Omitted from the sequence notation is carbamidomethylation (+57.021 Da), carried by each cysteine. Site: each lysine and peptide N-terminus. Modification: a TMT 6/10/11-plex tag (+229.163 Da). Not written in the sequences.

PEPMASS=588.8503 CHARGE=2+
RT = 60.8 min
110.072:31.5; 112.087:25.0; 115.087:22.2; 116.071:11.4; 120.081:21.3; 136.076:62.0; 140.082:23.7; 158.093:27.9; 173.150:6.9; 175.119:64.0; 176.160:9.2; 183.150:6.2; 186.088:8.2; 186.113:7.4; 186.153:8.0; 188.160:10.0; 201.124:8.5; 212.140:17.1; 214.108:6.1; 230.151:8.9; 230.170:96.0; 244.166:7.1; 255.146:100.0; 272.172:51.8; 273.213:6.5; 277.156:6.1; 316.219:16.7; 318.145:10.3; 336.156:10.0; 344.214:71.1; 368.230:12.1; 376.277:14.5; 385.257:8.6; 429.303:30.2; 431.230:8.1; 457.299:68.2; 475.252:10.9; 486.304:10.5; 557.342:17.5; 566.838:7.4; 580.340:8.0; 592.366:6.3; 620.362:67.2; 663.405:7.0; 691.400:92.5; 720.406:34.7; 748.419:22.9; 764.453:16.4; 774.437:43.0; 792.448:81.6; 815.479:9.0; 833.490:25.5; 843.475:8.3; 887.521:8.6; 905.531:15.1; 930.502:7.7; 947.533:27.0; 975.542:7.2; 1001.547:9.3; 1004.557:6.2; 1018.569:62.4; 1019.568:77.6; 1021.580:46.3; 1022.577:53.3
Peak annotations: 175.119 y1; 272.172 y2; 385.257 y3; 486.304 y4; 557.342 y5; 720.406 y6; 833.490 y7; 344.214 b1; 457.299 b2; 620.362 b3; 691.400 b4; 792.448 b5; 905.531 b6; 158.093 y1-17; 255.146 y2-17; 368.230 y3-17; 815.479 y7-18; 774.437 b5-18; 887.521 b6-18; 316.219 a1; 429.303 a2; 592.366 a3; 663.405 a4; 764.453 a5; 580.340 precursor-17^2; 277.156 int. IY; 318.145 int. YAT-18; 336.156 int. YAT; 112.087 R-17 immonium; 136.076 Y immonium; 230.170 whole tag
Best match: NIYATLPR
Assignment confidence: very high
Mods: only the fixed ones
Chemical formula: C51[13C]4H90N13[15N]O14
Precursor error: -0.4 ppm
Share of listed intensity explained: 65%
Cleavages seen: 7 of 7
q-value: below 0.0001
Residues whose order the peaks leave open: none

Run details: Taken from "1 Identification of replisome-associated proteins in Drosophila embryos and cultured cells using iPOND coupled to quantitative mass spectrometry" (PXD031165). Sample species: Drosophila melanogaster. Proteins were proteolysed with trypsin. Method used for fragmentation: HCD.